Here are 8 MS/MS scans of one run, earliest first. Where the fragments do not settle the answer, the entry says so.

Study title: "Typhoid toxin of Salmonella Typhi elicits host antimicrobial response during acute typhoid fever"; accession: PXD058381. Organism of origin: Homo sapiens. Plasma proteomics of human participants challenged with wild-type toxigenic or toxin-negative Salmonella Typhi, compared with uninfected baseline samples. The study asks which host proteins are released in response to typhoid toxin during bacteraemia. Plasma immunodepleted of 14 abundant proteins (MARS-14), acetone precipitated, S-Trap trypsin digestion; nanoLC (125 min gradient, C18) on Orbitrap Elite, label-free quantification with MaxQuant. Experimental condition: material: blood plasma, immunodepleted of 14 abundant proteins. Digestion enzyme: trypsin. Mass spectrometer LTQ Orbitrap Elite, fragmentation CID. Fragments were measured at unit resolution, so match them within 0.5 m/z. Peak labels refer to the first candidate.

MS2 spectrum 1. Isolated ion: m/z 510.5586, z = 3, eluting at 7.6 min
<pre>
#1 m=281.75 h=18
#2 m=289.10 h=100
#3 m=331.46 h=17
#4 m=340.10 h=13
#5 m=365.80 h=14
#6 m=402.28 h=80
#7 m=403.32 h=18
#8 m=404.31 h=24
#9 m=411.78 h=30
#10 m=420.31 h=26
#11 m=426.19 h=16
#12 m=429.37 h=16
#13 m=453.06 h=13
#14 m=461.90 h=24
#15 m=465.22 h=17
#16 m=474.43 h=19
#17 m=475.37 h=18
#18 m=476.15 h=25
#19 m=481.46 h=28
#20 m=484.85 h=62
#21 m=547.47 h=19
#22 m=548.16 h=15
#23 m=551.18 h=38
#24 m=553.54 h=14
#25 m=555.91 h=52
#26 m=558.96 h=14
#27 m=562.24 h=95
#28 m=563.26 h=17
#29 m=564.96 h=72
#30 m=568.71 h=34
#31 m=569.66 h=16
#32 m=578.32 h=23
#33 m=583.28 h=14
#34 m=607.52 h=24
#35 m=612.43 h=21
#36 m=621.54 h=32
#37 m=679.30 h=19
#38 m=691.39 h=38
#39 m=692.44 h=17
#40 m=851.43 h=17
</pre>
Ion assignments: 289.10 (y2), 404.31 (y3), 562.24 (y5), 281.75 (y5^2), 691.39 (y6), 558.96 (y9^2), 420.31 (b7^2), 484.85 (b8^2), 621.54 (b11^2), 612.43 (b11-H2O^2), 563.26 (y5 M+1), 692.44 (y6 M+1)
Plausible peptides:
- KVEGDM[+15.9949]YESAN[+0.9840]NR: 90%

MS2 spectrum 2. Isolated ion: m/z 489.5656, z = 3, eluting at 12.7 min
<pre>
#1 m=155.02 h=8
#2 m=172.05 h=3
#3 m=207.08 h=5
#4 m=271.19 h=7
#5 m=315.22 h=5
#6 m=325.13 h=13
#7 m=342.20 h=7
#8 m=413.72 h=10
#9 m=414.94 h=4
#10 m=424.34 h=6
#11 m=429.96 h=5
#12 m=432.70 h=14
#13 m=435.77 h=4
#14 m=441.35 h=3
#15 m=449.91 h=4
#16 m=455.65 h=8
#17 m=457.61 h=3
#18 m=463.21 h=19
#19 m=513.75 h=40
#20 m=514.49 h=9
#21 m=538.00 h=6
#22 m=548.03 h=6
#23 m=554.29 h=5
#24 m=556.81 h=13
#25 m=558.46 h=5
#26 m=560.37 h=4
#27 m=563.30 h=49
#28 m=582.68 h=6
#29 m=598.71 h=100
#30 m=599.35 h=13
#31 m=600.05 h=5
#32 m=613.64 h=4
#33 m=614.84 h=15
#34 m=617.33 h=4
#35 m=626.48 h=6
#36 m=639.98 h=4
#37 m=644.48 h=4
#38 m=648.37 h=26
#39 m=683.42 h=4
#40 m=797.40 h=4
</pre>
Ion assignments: 413.72 (y7^2), 463.21 (y8^2), 513.75 (y9^2), 563.30 (y10^2), 598.71 (y11^2), 648.37 (y12^2), 432.70 (y12^3), 172.05 (b2), 271.19 (b3), 342.20 (b4), 441.35 (b5), 155.02 (b2-NH3), 325.13 (b4-NH3)
Plausible peptides:
- GNVAVTVSGHTC[+57.0215]QH: 90%
Specificity: one end was not made by the enzyme

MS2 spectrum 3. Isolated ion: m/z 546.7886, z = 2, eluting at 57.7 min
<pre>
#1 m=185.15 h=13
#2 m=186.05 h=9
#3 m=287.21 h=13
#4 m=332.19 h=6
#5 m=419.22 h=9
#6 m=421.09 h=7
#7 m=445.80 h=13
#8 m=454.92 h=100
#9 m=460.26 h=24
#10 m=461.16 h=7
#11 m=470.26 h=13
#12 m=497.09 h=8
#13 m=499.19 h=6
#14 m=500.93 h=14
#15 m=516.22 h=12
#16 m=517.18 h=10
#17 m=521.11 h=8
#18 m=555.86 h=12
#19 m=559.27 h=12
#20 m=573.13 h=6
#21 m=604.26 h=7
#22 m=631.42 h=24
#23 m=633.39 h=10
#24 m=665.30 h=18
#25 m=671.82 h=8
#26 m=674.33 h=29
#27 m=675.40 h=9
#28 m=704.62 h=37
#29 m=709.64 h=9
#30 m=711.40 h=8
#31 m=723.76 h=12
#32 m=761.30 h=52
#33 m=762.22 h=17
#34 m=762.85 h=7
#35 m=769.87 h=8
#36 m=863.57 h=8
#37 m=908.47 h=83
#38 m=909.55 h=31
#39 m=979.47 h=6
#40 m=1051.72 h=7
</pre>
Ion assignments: 460.26 (y4), 559.27 (y5), 674.33 (y6), 761.30 (y7), 908.47 (y8), 454.92 (y8^2), 979.47 (y9), 185.15 (b2), 332.19 (b3), 419.22 (b4), 633.39 (b6), 445.80 (y8-H2O^2), 516.22 (b5-H2O), 461.16 (y4 M+1), 675.40 (y6 M+1), 762.22 (y7 M+1), 909.55 (y8 M+1)
Plausible peptides:
- LAFSDVDVAR: 99%
Specificity: one end was not made by the enzyme

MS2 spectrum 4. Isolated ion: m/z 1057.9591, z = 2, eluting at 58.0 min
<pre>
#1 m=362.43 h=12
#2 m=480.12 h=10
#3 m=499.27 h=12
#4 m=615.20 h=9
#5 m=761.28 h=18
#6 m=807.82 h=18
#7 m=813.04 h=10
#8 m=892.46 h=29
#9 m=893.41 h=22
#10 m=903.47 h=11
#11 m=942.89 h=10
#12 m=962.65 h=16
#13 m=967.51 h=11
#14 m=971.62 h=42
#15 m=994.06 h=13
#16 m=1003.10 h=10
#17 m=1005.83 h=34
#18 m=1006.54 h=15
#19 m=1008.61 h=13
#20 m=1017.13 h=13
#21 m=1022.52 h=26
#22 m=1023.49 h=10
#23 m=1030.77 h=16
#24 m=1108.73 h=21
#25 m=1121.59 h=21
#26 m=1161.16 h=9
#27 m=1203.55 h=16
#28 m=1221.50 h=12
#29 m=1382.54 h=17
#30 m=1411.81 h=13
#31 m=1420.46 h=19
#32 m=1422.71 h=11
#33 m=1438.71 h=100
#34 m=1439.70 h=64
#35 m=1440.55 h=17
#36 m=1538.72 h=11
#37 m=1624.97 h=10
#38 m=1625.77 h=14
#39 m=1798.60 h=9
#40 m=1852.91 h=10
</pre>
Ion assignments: 893.41 (y7), 1006.54 (y8), 1121.59 (y9), 1382.54 (y11), 1439.70 (y12), 1538.72 (y13), 1625.77 (y14), 892.46 (b9), 1221.50 (b12), 1852.91 (b17), 1422.71 (y12-NH3), 1203.55 (b12-H2O), 1440.55 (y12 M+1)
Plausible peptides:
- GNGPYSVGC[+57.0215]TDLMFDHTN[+0.9840]K at M+1: 60%
- GNGPYSVGC[+57.0215]TDLMFDHTNK at M+2: 20%
- GN[+0.9840]GPYSVGC[+57.0215]TDLMFDHTNK at M+1: 10%
The extra dalton could be deamidation or an isotope peak.

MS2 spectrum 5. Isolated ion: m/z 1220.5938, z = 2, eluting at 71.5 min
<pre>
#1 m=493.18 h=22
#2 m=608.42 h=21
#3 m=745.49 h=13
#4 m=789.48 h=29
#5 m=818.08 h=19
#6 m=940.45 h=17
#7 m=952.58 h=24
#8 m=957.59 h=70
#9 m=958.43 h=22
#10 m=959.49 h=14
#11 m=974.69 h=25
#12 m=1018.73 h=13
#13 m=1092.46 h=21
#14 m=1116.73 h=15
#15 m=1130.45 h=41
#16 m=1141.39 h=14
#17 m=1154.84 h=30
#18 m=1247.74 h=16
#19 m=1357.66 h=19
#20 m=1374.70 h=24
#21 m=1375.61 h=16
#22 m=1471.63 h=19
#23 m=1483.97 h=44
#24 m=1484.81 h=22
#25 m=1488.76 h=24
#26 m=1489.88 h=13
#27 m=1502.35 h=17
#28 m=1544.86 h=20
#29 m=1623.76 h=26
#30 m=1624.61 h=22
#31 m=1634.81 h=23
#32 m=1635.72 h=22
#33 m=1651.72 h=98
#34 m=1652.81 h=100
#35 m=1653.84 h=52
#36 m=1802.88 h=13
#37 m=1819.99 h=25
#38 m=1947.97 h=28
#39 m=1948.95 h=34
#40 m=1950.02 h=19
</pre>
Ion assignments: 493.18 (y4), 789.48 (y7), 952.58 (y8), 1483.97 (y13), 1018.73 (y18^2), 1092.46 (y19^2), 745.49 (b6), 957.59 (b8), 1374.70 (b12), 1488.76 (b13), 1651.72 (b14), 1819.99 (b16), 1947.97 (b17), 974.69 (b17^2), 1130.45 (b20^2), 940.45 (b8-NH3), 1357.66 (b12-NH3), 1471.63 (b13-NH3), 1634.81 (b14-NH3), 1802.88 (b16-NH3), 1623.76 (a14), 958.43 (b8 M+1), 1375.61 (b12 M+1), 1484.81 (y13 M+1), 1489.88 (b13 M+1), 1635.72 (b14-NH3 M+1), 1652.81 (b14 M+1), 1948.95 (b17 M+1)
Plausible peptides:
- C[+57.0215]PFPSRPDNGFVNYPAKPTLY: 99%
Specificity: one end was not made by the enzyme

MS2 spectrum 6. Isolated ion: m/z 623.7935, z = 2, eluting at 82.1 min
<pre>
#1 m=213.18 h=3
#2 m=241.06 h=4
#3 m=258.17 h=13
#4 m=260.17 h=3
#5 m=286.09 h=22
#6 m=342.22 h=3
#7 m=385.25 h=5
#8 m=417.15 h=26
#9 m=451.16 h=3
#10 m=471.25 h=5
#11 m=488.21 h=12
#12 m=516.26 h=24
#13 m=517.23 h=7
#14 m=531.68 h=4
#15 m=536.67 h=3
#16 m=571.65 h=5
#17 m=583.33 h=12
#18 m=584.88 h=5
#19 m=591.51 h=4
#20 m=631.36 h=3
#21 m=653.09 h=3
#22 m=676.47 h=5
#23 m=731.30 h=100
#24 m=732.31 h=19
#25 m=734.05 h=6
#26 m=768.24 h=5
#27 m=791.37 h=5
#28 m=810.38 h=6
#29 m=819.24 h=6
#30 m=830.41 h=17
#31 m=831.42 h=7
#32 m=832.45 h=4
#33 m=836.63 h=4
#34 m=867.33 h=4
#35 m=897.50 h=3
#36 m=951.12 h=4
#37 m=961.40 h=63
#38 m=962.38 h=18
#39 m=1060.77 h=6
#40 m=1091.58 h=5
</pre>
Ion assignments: 731.30 (y6), 830.41 (y7), 961.40 (y8), 286.09 (b2), 417.15 (b3), 516.26 (b4), 1091.58 (b9), 258.17 (a2), 488.21 (a4), 517.23 (b4 M+1), 732.31 (y6 M+1), 831.42 (y7 M+1), 962.38 (y8 M+1)
Plausible peptides:
- WVMVPMM[+15.9949]SLH: 55%
- WVMVPM[+15.9949]MSLH: 45%
Localization is not certain.

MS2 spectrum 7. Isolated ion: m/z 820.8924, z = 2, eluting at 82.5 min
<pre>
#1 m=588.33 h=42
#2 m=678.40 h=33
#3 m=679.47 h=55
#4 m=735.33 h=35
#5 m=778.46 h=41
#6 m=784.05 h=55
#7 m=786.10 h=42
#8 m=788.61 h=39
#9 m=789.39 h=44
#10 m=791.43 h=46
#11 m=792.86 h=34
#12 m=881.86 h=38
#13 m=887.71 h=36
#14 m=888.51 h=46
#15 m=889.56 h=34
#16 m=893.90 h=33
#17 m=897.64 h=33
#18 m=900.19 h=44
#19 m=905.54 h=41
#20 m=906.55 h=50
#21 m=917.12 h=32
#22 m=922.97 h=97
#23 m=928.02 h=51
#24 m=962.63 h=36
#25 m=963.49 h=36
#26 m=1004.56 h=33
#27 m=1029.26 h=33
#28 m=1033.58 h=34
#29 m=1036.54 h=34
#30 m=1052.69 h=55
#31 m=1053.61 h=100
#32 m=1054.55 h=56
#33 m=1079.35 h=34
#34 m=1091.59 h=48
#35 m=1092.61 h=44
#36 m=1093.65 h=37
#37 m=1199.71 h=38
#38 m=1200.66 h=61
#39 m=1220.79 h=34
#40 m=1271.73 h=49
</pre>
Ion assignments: 679.47 (y5), 778.46 (y6), 906.55 (y7), 1053.61 (y8), 1200.66 (y9), 1271.73 (y10), 588.33 (b6), 962.63 (b9), 1091.59 (b10), 1220.79 (b11), 1054.55 (y8 M+1)
Plausible peptides:
- AGLQAFFQVQ[+0.9840]EC[+57.0215]NK: 85%
- AGLQAFFQVQEC[+57.0215]N[+0.9840]K: 5%
Localization is not certain.

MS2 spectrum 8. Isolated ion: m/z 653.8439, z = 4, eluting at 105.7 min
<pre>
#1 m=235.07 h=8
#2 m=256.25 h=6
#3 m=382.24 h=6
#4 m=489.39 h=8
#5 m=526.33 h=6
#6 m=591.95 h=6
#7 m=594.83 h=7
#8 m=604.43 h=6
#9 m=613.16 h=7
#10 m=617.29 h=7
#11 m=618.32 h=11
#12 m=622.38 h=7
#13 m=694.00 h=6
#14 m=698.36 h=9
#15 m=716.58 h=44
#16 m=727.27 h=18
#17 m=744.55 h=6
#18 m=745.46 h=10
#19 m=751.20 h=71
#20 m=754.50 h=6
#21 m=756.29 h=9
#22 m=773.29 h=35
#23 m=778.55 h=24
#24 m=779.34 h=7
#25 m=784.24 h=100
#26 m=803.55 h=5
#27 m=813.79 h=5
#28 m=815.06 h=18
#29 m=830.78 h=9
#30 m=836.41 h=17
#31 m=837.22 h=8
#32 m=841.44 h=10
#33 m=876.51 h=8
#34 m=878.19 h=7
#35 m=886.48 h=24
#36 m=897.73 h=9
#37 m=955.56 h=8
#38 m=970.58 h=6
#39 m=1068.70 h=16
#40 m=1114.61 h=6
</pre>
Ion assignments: 744.55 (y6), 716.58 (y12^2), 773.29 (y13^2), 886.48 (y15^2), 751.20 (y20^3), 784.24 (y21^3), 841.44 (b8), 955.56 (b9), 1068.70 (b10), 756.29 (b14^2), 235.07 (a2)
Plausible peptides:
- N[+0.9840]FVASHIANILNSEELDIQDLKK: 75%
- NFVASHIAN[+0.9840]ILNSEELDIQDLKK: 5%
Localization is not certain.